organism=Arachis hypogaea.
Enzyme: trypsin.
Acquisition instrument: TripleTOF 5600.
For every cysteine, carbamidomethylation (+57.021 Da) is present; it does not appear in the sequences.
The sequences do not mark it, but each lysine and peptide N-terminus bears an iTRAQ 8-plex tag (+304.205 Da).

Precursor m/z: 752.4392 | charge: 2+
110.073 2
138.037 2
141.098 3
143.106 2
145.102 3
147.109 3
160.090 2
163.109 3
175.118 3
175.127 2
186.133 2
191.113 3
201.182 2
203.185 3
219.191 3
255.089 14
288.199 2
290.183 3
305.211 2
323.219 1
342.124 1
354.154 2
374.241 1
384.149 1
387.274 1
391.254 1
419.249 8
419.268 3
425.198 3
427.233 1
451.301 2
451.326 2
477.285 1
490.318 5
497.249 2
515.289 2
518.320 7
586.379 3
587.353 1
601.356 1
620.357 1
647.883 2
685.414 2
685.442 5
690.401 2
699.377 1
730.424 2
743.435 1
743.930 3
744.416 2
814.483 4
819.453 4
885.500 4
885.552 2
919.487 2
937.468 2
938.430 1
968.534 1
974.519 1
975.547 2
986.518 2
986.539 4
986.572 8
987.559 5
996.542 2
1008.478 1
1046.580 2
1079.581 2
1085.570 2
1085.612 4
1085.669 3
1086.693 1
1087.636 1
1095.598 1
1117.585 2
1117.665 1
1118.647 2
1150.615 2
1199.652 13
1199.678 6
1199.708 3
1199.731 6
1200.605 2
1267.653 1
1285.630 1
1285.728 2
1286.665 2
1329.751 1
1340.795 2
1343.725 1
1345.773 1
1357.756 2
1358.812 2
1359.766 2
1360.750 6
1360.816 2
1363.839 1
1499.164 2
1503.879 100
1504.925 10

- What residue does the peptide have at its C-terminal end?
  Arginine [R].

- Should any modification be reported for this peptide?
  Nope.

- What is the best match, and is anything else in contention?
  NVTAEVGAAVLR (near certain)

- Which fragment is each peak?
  175.118: y1
288.199: y2
387.274: y3
685.442: y7
814.483: y8
885.500: y9
986.572: y10
1085.612: y11
419.249: b1
518.320: b2
690.401: b4
819.453: b5
975.547: b7
1046.580: b8
1329.751: b11
968.534: y10-H2O
601.356: b3-H2O
1199.652: b10-NH3
391.254: a1
490.318: a2
743.435: precursor-H2O++
743.930: precursor-NH3++
1503.879: precursor
305.211: cleaved tag

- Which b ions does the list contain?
  b1, b2, b4, b5, b7, b8 and b11.